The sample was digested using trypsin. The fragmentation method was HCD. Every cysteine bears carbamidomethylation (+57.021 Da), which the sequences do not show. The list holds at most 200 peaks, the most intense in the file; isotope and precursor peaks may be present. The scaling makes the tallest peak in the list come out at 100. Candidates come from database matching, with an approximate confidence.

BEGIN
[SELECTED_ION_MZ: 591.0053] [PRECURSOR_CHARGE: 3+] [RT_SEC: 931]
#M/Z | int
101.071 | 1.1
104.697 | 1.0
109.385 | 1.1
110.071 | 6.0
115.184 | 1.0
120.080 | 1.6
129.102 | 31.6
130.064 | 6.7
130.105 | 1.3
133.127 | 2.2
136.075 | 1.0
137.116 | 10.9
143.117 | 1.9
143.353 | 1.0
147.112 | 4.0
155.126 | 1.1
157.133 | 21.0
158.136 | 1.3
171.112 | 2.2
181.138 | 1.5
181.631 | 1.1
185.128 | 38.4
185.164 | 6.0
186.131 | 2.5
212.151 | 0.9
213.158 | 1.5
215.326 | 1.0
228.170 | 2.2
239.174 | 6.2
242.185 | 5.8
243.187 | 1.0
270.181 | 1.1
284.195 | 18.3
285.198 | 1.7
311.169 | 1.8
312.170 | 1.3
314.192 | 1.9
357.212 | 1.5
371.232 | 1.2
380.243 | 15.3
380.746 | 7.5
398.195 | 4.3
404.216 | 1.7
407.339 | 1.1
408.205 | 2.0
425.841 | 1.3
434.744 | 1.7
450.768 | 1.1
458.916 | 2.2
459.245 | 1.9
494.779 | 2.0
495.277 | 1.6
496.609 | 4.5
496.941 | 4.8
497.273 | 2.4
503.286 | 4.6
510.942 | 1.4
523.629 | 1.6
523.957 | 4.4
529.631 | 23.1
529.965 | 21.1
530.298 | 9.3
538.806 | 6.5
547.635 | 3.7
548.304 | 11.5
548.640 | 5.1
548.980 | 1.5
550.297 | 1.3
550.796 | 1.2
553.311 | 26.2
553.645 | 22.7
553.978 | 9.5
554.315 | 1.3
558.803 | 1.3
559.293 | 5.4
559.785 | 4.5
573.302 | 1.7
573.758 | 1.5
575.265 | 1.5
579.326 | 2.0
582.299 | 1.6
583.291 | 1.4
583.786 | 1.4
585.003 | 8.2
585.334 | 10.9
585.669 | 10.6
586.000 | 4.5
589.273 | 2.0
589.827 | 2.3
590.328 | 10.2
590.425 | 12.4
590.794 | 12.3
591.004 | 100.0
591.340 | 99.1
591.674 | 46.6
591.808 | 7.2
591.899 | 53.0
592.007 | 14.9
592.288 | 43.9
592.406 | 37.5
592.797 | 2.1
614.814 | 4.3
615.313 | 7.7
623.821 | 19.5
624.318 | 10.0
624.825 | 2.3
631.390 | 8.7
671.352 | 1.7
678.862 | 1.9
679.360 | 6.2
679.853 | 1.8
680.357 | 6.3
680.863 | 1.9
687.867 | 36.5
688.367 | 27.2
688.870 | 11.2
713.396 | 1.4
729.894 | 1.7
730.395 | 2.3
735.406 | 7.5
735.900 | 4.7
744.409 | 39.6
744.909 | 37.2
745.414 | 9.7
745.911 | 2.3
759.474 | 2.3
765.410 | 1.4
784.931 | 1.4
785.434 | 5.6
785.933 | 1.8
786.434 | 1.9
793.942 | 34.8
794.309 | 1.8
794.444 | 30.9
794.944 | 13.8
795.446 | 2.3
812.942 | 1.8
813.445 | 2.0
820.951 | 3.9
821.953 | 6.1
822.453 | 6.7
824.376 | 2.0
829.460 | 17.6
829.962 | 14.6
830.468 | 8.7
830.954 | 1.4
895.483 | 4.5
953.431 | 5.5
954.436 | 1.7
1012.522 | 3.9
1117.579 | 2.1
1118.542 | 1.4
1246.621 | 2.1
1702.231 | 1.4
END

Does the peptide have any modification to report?
Negative.

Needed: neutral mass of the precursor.
Taking the proton mass 1.00728 off the m/z and then multiplying by 3 gives 1769.994 Da.

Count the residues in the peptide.
Residues: 15.

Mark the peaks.
* 129.102 = y1-H2O
* 130.105 = y1-H2O M+1
* 143.117 = AV-CO internal
* 147.112 = y1
* 157.133 = a2
* 158.136 = a2 M+1
* 171.112 = AV internal
* 185.128 = b2
* 185.164 = VL-CO internal
* 186.131 = b2 M+1
* 213.158 = VL internal
* 242.185 = LK internal
* 243.187 = LK internal M+1
* 284.195 = b3
* 285.198 = b3 M+1
* 371.232 = y6-H2O²⁺
* 380.243 = y6²⁺
* 380.746 = y6²⁺ M+1
* 494.779 = y8²⁺
* 495.277 = y8²⁺ M+1
* 496.609 = y12³⁺
* 496.941 = y12³⁺ M+1
* 497.273 = y12³⁺ M+2
* 503.286 = y4
* 529.631 = y13³⁺
* 529.965 = y13³⁺ M+1
* 530.298 = y13³⁺ M+2
* 550.297 = y9-H2O²⁺
* 550.796 = y9-H2O²⁺ M+1
* 553.311 = y14³⁺
* 553.645 = y14³⁺ M+1
* 553.978 = y14³⁺ M+2
* 554.315 = y14³⁺ M+3
* 559.293 = y9²⁺
* 585.003 = parent-H2O³⁺
* 585.334 = parent-NH3³⁺
* 585.669 = parent-NH3³⁺ M+1
* 586.000 = parent-NH3³⁺ M+2
* 591.004 = parent³⁺
* 591.340 = parent³⁺ M+1
* 591.674 = parent³⁺ M+2
* 592.007 = parent³⁺ M+3
* 614.814 = y10-H2O²⁺
* 615.313 = y10-NH3²⁺
* 623.821 = y10²⁺
* 624.318 = y10²⁺ M+1
* 624.825 = y10²⁺ M+2
* 631.390 = y5
* 678.862 = y11-H2O²⁺
* 679.360 = y11-NH3²⁺
* 687.867 = y11²⁺
* 688.367 = y11²⁺ M+1
* 688.870 = y11²⁺ M+2
* 735.406 = y12-H2O²⁺
* 744.409 = y12²⁺
* 744.909 = y12²⁺ M+1
* 745.414 = y12²⁺ M+2
* 745.911 = y12²⁺ M+3
* 759.474 = y6
* 784.931 = y13-H2O²⁺
* 785.434 = y13-NH3²⁺
* 785.933 = y13-NH3²⁺ M+1
* 786.434 = y13-NH3²⁺ M+2
* 793.942 = y13²⁺
* 794.444 = y13²⁺ M+1
* 794.944 = y13²⁺ M+2
* 795.446 = y13²⁺ M+3
* 812.942 = b14²⁺
* 813.445 = b14²⁺ M+1
* 820.951 = y14-NH3²⁺
* 829.460 = y14²⁺
* 829.962 = y14²⁺ M+1
* 830.468 = y14²⁺ M+2
* 1012.522 = b9
* 1117.579 = y9
* 1246.621 = y10

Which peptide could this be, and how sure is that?
LAVLKEENDKKRAEK
Chance of being right: 99%